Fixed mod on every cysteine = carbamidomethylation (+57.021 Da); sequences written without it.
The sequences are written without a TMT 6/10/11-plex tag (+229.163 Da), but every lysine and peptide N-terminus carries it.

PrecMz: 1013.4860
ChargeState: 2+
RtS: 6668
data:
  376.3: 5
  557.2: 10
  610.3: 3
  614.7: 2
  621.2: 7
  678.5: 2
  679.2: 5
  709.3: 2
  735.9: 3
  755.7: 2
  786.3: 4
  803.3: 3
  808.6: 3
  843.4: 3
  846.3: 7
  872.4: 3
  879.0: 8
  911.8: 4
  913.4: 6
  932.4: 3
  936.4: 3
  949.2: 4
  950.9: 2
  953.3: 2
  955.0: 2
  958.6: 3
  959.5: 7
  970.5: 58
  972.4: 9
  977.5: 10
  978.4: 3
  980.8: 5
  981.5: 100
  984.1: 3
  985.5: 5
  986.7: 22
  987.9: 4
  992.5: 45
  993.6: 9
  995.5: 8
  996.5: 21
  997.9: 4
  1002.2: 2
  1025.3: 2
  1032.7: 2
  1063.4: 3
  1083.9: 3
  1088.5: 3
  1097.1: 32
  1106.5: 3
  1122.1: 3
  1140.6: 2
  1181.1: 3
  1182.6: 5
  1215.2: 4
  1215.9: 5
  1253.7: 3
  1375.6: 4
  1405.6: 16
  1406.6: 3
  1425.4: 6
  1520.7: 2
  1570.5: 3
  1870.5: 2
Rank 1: M(+15.99)EN(+0.98)GSGGGGFFESFK, probability 70%
Peak labels:
376.3,y1
610.3,y3
621.2,b3
936.4,b8
1140.6,b10
1405.6,y12
1406.6,y12 13C
1520.7,y13

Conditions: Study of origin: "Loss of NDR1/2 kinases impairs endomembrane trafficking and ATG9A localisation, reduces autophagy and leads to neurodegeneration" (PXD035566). This one is from Mus musculus. Sample conditions: strain: C57BL/6J background; material: hippocampus; time: postnatal day 20; extract: total proteome (phospho-enrichment flow-through), high-pH reversed-phase fraction; tmt mix: 5 control and 5 Ndr1/2 double knockout hippocampi; fraction: high-pH fraction 4. For digestion, trypsin was used. Instrument: Orbitrap Eclipse (fragmentation by CID). Fragment tolerance: 0.5 m/z.